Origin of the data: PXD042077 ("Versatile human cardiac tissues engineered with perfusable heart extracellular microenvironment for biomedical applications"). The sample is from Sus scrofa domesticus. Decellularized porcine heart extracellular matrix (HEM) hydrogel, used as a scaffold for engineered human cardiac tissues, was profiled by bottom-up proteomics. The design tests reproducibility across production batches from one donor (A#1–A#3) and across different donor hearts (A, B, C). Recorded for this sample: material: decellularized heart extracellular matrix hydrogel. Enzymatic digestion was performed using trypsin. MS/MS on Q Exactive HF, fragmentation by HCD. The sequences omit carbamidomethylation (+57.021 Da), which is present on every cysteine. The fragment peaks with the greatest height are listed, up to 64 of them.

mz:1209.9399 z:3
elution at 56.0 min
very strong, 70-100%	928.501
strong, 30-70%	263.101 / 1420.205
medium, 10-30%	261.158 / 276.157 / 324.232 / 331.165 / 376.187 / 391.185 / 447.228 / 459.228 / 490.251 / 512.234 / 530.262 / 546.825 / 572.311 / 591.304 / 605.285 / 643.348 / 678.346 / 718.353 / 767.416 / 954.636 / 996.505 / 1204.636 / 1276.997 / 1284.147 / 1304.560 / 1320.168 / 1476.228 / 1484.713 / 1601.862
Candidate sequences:
1. DFIATLEAEAFDDVVGETVGKTDYIPLLDVDEK, 90%
Chemical formula: C163H251N35O58
Theoretical neutral mass: 3626.7767 Da
Intensity explained: 57%
Order not shown by the fragments: D1-F2, T5-A10, F11-V15, G16-D23, Y24-I25, P26-L27, E32-K33
Interpreted peaks: {"928.50": "y8", "263.10": "b2", "1204.64": "y10", "643.35": "b6-H2O", "605.29": "y5", "530.26": "b5-H2O", "376.19": "b3", "447.23": "b4", "718.35": "y6", "1284.15": "y23++", "490.25": "y4", "996.51": "y18++", "276.16": "y2", "391.19": "y3", "261.16": "int(FI)"}